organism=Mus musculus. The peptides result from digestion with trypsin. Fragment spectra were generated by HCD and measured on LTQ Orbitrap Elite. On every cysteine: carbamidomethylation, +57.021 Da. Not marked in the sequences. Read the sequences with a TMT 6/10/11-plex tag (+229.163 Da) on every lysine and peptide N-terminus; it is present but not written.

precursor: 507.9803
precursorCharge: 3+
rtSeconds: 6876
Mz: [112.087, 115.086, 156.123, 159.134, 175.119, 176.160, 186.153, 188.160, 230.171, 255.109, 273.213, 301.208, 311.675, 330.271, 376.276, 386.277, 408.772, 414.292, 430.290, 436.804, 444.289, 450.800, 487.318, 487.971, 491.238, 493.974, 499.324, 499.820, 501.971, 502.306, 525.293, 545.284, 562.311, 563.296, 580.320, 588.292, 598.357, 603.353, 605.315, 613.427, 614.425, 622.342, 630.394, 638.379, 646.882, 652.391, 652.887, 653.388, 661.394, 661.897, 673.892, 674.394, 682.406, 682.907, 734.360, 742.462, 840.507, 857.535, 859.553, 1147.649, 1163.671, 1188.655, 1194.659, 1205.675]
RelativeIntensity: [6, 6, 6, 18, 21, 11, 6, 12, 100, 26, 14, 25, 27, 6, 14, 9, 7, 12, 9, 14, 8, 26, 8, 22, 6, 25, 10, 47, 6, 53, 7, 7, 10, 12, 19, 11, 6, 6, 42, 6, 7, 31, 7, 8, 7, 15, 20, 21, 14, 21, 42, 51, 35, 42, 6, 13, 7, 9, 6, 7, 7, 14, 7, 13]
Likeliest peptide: ALKEPPRD(-18.01)R, probability 0.90
PTMs: dehydration on D8
Monoisotopic mass: 1520.9193 Da
Share of listed intensity explained: 38%
Cleavages seen: 6 of 8
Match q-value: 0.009
From protein: Large ribosomal subunit protein uL11 (Rpl12, P35979)
Taxon: Mus musculus
What each peak is: 230.171 (cleaved tag) | 502.306 (p-NH3^3) | 605.315 (y5-NH3) | 622.342 (y5) | 311.675 (y5^2) | 255.109 (y2-NH3) | 450.800 (b4^2) | 301.208 (b1) | 175.119 (y1) | 273.213 (a1) | 414.292 (b2) | 499.324 (b5^2) | 386.277 (b3^2) | 525.293 (y4) | 112.087 (R-NH3 immonium) | 734.360 (y6-NH3)